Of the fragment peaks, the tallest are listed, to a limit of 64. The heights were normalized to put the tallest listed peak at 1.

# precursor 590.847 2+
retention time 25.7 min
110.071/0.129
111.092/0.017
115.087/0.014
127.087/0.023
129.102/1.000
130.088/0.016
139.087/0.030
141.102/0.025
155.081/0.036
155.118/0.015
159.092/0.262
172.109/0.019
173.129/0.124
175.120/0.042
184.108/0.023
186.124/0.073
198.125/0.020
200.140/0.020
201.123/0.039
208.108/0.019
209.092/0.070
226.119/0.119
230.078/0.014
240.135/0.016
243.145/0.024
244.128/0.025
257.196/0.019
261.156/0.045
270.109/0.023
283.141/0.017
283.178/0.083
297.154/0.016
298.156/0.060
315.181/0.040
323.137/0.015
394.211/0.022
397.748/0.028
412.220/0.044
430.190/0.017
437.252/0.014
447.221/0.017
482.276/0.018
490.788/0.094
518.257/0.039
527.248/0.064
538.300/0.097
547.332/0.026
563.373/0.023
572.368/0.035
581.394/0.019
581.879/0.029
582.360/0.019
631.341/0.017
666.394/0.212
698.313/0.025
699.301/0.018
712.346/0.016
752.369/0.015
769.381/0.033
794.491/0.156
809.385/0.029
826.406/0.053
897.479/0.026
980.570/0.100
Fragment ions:
| m/z | ion |
|---|---|
| 175.12 | y1 +R |
| 437.25 | y3 +VY |
| 538.30 | y4 +T |
| 666.39 | y5 +K |
| 794.49 | y6 +K |
| 397.75 | y6^2 |
| 980.57 | y7 +W |
| 490.79 | y7^2 |
| 547.33 | y8^2 +L |
| 201.12 | b2 +SL |
| 482.28 | y7-17^2 |
| 173.13 | a2 |
| 159.09 | Imm-W |
Likeliest peptide: SLWKKTVYR
Certainty: 0.99
Not ruled out: none found
Calculated monoisotopic mass: 1179.6764 Da
Share of listed intensity explained: 32%
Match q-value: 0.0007
Protein match: UDP-GlcNAc:betaGal beta-1,3-N-acetylglucosaminyltransferase 7 (B3GNT7, Q8NFL0)
Location: 2-10
Measured neutral mass: 1179.679 Da
Order not fixed by the main ion series: V7-Y8

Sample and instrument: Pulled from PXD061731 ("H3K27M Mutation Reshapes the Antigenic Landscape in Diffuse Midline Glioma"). Derived from Homo sapiens. Sample conditions: strain: BT245; material: cells; genotype: H3K27M knockout (mutant H3F3A allele disrupted); health: diffuse midline glioma, H3K27-altered; treatment: untreated; medium: tumour stem medium; extract: HLA class I immunoprecipitation (W6/32). These peptides were analyzed without prior protease digestion. Setup: Orbitrap Exploris 480, HCD.